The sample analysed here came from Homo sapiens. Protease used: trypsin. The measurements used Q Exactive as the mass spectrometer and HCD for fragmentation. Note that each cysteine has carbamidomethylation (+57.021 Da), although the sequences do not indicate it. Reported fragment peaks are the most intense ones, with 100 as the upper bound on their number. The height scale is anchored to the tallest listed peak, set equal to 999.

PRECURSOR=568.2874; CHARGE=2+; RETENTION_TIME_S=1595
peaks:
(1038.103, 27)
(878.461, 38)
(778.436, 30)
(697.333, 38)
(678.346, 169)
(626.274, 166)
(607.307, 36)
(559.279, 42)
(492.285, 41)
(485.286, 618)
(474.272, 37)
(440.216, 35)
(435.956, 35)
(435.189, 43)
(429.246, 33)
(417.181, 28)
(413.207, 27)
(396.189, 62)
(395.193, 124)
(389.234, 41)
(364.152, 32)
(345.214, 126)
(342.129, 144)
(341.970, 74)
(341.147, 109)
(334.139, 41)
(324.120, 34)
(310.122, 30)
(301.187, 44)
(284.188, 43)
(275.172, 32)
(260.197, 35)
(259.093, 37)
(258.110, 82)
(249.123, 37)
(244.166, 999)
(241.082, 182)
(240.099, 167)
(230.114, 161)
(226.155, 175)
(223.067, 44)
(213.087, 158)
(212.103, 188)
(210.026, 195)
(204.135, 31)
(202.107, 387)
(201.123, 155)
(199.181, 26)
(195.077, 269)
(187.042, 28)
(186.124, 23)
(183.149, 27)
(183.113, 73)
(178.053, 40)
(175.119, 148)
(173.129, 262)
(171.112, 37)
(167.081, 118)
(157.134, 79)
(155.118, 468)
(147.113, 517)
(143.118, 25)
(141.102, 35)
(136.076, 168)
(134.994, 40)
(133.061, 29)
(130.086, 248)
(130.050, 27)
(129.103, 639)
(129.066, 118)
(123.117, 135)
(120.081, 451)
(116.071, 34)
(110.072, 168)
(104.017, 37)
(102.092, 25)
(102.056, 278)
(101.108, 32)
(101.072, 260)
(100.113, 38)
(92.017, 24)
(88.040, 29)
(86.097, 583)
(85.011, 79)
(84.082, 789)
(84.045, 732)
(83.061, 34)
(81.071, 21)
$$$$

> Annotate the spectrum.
[(147.113, "y(1)"), (244.166, "y(2)"), (345.214, "y(3)"), (492.285, "y(4)"), (607.307, "y(5)"), (678.346, "y(6)"), (878.461, "y(8)"), (258.110, "b(2)"), (129.103, "y(1)-H2O"), (130.086, "y(1)-NH3"), (226.155, "y(2)-H2O"), (474.272, "y(4)-H2O"), (240.099, "b(2)-H2O"), (241.082, "b(2)-NH3"), (341.147, "b(3)-H2O"), (342.129, "b(3)-NH3"), (440.216, "b(4)-H2O"), (626.274, "b(6)-H2O"), (101.072, "a(1)"), (230.114, "a(2)"), (559.279, "precursor-H2O++"), (334.139, "internal ADF"), (364.152, "internal DFT"), (435.189, "internal ADFT"), (84.045, "immonium E-H2O"), (84.082, "immonium K-NH3"), (88.040, "immonium D"), (101.108, "immonium K"), (102.056, "immonium E"), (120.081, "immonium F")]

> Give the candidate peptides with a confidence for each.
QETVADFTPK
Confidence in the match: almost certain
Not ruled out: n/a

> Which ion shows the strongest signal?
m/z 244.166 is labelled y(2), which refers to the last 2 residues (PK), charge 1+.

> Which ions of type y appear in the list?
y1, y2, y3, y4, y5, y6 and y8.

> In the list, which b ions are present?
b2.